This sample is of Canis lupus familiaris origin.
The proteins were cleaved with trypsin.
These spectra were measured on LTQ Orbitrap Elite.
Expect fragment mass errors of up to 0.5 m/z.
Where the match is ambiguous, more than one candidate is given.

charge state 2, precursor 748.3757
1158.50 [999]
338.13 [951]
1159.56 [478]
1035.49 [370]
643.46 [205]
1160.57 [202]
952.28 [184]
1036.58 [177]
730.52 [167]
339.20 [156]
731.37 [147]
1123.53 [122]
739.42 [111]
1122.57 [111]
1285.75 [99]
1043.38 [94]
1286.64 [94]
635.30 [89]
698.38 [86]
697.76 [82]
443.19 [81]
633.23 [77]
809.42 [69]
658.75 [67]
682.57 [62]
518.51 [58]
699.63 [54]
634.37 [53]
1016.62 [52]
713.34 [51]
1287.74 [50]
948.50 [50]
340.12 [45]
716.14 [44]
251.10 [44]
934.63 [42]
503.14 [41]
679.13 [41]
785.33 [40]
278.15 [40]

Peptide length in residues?
Length: 12 residues.

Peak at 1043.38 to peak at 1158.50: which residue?
Gap of 115.12 observed, consistent with residue mass 115.03 for aspartate (D).

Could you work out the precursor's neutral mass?
First m/z − 1.00728, then × 2: 1494.737 Da.

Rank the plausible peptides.
PIYSPEKVEDYR
Confidence: 99%

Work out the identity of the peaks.
338.13 y2 | 443.19 b4-18 | 518.51 y8^2 | 643.46 y10^2 | 739.42 precursor-18^2 | 809.42 y6 | 1035.49 y8 | 1036.58 y8+i | 1043.38 b9 | 1122.57 y9 | 1158.50 b10 | 1159.56 b10+i | 1285.75 y10 | 1286.64 y10+i